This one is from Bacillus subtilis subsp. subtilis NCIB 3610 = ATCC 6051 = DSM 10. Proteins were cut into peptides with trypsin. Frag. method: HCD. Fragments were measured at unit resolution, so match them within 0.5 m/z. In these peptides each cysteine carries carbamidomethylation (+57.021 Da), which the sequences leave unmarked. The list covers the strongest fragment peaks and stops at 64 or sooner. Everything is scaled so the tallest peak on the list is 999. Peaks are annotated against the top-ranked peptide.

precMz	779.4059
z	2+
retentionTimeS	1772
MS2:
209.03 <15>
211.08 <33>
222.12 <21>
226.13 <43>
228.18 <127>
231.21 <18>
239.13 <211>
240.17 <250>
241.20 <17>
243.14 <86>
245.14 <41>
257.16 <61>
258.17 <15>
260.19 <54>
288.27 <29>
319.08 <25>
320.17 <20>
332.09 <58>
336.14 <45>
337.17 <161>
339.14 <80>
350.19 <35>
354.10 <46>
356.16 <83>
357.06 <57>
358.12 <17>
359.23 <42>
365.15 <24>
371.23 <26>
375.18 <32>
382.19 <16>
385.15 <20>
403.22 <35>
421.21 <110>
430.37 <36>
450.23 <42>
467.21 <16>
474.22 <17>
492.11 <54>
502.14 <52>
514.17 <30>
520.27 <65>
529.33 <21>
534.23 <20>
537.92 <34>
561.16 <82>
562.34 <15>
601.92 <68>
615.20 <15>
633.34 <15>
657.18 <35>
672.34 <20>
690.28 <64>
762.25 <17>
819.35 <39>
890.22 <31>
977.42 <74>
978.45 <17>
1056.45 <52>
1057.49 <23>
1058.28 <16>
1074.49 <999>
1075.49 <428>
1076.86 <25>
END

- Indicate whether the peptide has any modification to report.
  No, none.

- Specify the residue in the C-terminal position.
  That is arginine (R).

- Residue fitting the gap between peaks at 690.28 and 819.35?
  Subtraction gives 129.07, which matches the residue mass of glutamate (E) (129.04).

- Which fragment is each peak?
  b2-17: 211.08
b2: 228.18
y2: 288.27
b3-17: 339.14
b3: 356.16
y3: 375.18
b4-17: 467.21
y9(2+): 537.92
y4: 561.16
y4 13C: 562.34
y10(2+): 601.92
y5-18: 672.34
y5: 690.28
y6: 819.35
y8: 977.42
y8 13C: 978.45
y9-18: 1056.45
y9: 1074.49
y9 13C: 1075.49

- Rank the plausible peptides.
  - LNQKPSAEEWSIR [confident, 99%]

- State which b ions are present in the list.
  b2 and b3.

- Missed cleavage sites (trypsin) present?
  No site was missed.